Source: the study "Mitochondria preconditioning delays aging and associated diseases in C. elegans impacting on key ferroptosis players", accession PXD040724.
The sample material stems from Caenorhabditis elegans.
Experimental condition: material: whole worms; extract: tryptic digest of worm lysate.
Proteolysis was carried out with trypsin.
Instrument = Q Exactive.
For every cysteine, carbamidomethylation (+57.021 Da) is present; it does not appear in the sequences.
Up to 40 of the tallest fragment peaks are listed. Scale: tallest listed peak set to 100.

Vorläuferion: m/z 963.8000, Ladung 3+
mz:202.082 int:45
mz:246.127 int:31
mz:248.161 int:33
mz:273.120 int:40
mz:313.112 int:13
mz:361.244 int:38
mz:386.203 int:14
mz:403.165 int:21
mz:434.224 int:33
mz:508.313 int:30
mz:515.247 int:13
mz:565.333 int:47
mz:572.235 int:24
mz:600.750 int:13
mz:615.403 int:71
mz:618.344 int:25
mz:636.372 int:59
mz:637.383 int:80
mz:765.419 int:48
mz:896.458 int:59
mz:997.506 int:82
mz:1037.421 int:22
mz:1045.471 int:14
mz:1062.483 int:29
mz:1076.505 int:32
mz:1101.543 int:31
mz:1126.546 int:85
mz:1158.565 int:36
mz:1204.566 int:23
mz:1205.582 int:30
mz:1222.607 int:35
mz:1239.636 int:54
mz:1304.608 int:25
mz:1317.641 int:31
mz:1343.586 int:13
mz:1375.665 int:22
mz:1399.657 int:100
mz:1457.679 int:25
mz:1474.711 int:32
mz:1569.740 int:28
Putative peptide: NSALETFANNLEAVCIETM(+15.99)EAGFLTK (90%)
Modifications: oxidation on M19
Elemental formula: C124H197N31O44S2
Calculated mass: 2888.3572 Da
Precursor error: +7.2 ppm
Backbone bonds with an ion: 13 of 25
Protein match: Isocitrate dehydrogenase [NADP] (idh-1, H9G2T4)
Stretches of unproven order: N1-S2, T6-N10, L11-E12, A13-V14, C15-M19, T25-K26
Assigned peaks:
202.08 → b2
248.16 → y2
273.12 → b3
361.24 → y3
386.20 → b4
403.17 → internal CIE
508.31 → y4
515.25 → b5
565.33 → y5
636.37 → y6
765.42 → y7
1062.48 → b10
1304.61 → b12
1457.68 → b14-NH3
1474.71 → b14